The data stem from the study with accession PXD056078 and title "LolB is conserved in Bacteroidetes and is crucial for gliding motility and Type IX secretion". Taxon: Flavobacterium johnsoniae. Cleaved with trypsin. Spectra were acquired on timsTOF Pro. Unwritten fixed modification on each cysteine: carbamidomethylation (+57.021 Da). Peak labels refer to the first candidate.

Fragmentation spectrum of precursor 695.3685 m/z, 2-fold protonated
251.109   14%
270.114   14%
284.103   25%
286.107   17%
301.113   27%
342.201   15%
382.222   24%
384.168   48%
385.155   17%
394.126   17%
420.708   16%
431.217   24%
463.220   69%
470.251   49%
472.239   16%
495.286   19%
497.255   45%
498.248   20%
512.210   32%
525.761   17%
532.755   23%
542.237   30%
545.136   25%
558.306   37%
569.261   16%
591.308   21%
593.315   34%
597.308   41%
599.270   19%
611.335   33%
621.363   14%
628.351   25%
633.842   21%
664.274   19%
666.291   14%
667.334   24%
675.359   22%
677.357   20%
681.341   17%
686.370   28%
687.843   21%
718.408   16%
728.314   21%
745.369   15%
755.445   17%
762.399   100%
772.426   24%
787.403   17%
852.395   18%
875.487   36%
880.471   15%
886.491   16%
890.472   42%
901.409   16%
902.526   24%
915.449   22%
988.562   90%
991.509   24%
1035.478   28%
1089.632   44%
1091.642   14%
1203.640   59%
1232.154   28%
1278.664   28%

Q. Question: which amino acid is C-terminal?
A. Lysine, i.e. K.

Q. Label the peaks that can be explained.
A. b2-NH3 (284.103), b3-H2O (384.168), b3-NH3 (385.155), y4 (463.220), b4-H2O (497.255), b5 (628.351), y6 (675.359), precursor-H2O 2+ (686.370), y7-NH3 (745.369), y7 (762.399), y8 (875.487), y9 (988.562), y10 (1089.632), y11 (1203.640)

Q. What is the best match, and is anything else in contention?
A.
1. WNTIISLVDNSK (confidence 0.99)

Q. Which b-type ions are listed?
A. b5.

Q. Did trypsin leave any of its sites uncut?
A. Missed cleavages: none.

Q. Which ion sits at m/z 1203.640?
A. The peak at m/z 1203.640 is assigned to y11, which represents the last 11 residues (NTIISLVDNSK), charge 1+.

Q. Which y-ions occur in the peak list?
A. y4, y6, y7, y8, y9, y10 and y11.